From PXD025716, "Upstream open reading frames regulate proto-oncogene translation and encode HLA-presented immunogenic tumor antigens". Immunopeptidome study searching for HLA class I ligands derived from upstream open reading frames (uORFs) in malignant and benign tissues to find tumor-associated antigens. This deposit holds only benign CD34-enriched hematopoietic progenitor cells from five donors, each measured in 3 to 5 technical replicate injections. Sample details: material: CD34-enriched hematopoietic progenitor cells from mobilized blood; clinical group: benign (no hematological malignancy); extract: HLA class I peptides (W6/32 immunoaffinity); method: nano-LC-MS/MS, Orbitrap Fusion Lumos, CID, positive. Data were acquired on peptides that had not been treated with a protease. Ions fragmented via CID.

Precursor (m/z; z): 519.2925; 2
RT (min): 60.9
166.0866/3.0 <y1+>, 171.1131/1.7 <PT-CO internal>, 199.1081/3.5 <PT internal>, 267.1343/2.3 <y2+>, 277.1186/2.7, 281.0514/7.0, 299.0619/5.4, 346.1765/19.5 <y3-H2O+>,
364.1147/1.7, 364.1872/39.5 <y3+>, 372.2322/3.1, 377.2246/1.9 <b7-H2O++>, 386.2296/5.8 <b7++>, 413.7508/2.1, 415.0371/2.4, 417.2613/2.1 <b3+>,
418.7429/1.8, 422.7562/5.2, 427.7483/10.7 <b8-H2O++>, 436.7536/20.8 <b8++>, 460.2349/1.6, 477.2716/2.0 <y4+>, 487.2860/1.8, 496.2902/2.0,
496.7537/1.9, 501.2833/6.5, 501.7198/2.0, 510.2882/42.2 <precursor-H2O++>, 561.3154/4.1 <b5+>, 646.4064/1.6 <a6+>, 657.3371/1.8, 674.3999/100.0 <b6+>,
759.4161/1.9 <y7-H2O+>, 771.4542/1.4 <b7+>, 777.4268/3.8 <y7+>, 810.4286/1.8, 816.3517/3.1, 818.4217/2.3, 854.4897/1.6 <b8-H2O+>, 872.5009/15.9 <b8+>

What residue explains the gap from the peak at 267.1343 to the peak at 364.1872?
The gap is 97.0529, which matches proline (P), residue mass 97.0528.

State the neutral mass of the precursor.
The expression (m/z − 1.00728) × 2 evaluates to 1036.570 Da.

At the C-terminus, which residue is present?
Phenylalanine, written F.

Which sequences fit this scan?
FLRGSLPTF, 0.99

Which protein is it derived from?
Platelet glycoprotein Ib alpha chain (GP1BA, P07359), residues 597 to 605.